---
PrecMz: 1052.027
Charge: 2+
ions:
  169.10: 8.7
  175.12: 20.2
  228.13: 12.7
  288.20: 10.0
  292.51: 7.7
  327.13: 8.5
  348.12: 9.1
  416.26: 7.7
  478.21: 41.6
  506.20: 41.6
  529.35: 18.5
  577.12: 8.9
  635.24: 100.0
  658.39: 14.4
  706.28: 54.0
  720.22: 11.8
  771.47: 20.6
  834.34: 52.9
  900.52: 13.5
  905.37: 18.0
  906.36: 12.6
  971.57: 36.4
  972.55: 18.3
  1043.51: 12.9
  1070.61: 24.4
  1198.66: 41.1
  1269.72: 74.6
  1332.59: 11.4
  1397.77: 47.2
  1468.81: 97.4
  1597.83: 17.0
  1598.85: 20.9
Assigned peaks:
mz,ion
175.12,y1
228.13,int. QV
288.20,y2
416.26,y3
478.21,a4
506.20,b4
529.35,y4
635.24,b5
658.39,y5
706.28,b6
771.47,y6
834.34,b7
900.52,y7
905.37,b8
971.57,y8
1043.51,prec-NH3++
1070.61,y9
1198.66,y10
1269.72,y11
1332.59,b12
1397.77,y12
1468.81,y13
1597.83,y14
Candidates, best first:
1) [-17.0265]-QEQHEAQAQVAELELQLR 99%
Elemental formula: C89H143N27O32 | Monoisotopic mass: 2102.0392 Da | Share of listed intensity explained: 88% | Cleavages seen: 14 of 17 | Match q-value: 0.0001 | Protein: Nuclear mitotic apparatus protein 1 (NUMA1, Q14980) | Protein positions: 664-681 | Organism: Homo sapiens | Observed mass: 2102.039 Da | Stretches of unproven order: Q1-H4

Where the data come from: The analysed material came from Homo sapiens. Conditions of this sample: material: cells; extract: streptavidin pull-down of biotinylated proteins. The peptides come from proteins digested with trypsin. Spectra from Q Exactive HF. Multiply charged fragments may be listed at their singly charged m/z, since the data were charge-deconvoluted.